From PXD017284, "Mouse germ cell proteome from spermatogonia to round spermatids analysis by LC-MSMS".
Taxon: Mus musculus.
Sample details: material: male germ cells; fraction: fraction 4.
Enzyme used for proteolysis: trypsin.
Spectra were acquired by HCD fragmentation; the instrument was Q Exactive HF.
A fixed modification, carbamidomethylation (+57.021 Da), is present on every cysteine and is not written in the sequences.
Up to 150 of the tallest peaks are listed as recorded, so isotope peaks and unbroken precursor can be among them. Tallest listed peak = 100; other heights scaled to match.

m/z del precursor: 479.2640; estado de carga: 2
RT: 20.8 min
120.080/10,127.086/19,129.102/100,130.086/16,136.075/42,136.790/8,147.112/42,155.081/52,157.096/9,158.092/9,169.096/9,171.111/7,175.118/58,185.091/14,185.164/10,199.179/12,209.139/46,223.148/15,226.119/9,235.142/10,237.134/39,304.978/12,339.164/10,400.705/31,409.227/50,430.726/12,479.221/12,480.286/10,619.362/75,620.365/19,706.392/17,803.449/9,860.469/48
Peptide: PGPSPLPHR (99%)
Modifications: none
Elemental formula: C43H68N14O11
Precursor mass error: -6.0 ppm
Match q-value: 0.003
Measured neutral mass: 956.513 Da
Order not shown by the fragments: P5-L6, P7-H8
Marked peaks: a2+ 127.086, b2+ 155.081, internal PS-CO 157.096, y1-NH3+ 158.092, y1+ 175.118, internal PS 185.091, b4+ 339.164, y3+ 409.227, y5+ 619.362, y5+ iso1 620.365, y6+ 706.392, y7+ 803.449, y8+ 860.469